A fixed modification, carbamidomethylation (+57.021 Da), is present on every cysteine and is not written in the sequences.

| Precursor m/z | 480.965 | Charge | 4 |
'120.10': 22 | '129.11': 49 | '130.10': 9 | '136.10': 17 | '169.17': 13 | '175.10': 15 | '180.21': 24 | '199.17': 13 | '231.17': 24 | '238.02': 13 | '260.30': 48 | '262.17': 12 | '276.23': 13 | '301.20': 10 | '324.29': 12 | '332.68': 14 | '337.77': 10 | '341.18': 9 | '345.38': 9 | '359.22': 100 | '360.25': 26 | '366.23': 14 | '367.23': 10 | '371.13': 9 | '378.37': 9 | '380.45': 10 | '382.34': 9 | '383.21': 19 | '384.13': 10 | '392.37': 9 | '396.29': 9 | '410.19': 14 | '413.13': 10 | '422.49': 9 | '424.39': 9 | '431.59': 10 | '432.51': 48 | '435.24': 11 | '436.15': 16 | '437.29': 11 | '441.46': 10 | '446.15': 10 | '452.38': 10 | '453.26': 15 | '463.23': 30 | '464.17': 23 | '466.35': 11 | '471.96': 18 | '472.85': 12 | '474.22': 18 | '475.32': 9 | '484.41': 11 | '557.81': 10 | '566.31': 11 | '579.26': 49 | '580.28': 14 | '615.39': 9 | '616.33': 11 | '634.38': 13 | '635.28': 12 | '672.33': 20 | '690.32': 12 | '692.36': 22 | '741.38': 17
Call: DGKYDLDFKS[Phospho]PTDPSR - probable
Mods: phosphorylation on S10
Intensity explained: 35%
Precursor neutral mass: 1919.831 Da
Assignments: 175.10: y1; 262.17: y2; 359.22: y3; 474.22: y4; 672.33: y6; 484.41: y8^2; 557.81: y9^2; 615.39: y10^2; 301.20: b3; 579.26: b5; 692.36: b6; 341.18: y3-H2O; 741.38: y7-H3PO4; 120.10: imm(F); 136.10: imm(Y); 360.25: y3 iso1; 580.28: b5 iso1

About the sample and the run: The sample was prepared from Homo sapiens. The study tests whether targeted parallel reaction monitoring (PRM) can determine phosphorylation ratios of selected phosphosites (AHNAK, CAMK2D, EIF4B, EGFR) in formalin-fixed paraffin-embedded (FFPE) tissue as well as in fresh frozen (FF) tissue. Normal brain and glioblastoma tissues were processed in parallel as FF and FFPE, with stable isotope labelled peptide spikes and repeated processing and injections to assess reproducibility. Sample conditions: material: fresh frozen brain tissue; clinical group: normal brain. Note that the instrument was Orbitrap Fusion Lumos. Low-resolution MS/MS; allow 0.5 m/z on fragment masses.